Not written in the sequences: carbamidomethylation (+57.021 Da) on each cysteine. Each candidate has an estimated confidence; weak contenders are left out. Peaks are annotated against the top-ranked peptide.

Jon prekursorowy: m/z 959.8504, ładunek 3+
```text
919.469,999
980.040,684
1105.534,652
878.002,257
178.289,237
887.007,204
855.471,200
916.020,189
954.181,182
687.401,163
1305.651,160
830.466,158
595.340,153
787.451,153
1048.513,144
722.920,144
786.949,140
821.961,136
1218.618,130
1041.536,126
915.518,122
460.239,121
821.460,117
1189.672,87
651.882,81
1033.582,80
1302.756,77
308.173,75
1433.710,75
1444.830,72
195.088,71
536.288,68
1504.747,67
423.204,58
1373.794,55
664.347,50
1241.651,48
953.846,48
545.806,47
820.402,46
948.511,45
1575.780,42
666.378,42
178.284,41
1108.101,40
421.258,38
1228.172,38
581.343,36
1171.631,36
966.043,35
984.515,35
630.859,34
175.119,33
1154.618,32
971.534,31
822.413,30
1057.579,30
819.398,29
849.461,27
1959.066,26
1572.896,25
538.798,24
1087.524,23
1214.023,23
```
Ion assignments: 175.119: y1 | 423.204: y3 | 536.288: y4 | 664.347: y5 | 822.413: y7 | 919.469: y8 | 460.239: y8^2 | 1048.513: y9 | 1105.534: y10 | 1218.618: y11 | 1305.651: y12 | 1433.710: y13 | 1504.747: y14 | 1575.780: y15 | 195.088: b2 | 308.173: b3 | 421.258: b4 | 849.461: b8 | 1033.582: b10 | 545.806: b11^2 | 1189.672: b12 | 595.340: b12^2 | 1302.756: b13 | 651.882: b13^2 | 1373.794: b14 | 687.401: b14^2 | 1444.830: b15 | 722.920: b15^2 | 1572.896: b16 | 786.949: b16^2 | 830.466: b17^2 | 887.007: b18^2 | 915.518: b19^2 | 1959.066: b20 | 980.040: b20^2 | 1171.631: b24^2 | 1228.172: b25^2 | 855.471: y8-CH4SO | 984.515: y9-CH4SO | 1041.536: y10-CH4SO | 1087.524: y10-H2O | 1154.618: y11-CH4SO | 1241.651: y12-CH4SO | 821.460: b17-H2O^2 | 878.002: b18-H2O^2 | 971.534: b20-NH3^2 | 953.846: precursor-H2O^3 | 954.181: precursor-NH3^3 | 787.451: b16^2+i | 821.961: b17-H2O^2+i | 916.020: b19^2+i
Sequences that fit:
#1 GHIINKGEAIGVIAAQSIGEPGTQLTM[+15.9949]R (99%)
Mods: oxidation on M27 | Theoretical neutral mass: 2876.5178 Da | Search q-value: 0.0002 | Species: Escherichia coli | Neutral mass: 2876.529 Da

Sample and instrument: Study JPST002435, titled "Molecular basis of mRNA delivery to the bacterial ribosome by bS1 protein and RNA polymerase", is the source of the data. Taxon: Escherichia coli. Digestion protease: trypsin. Mass spectrometer: Orbitrap Fusion Lumos. Fragmentation method: HCD.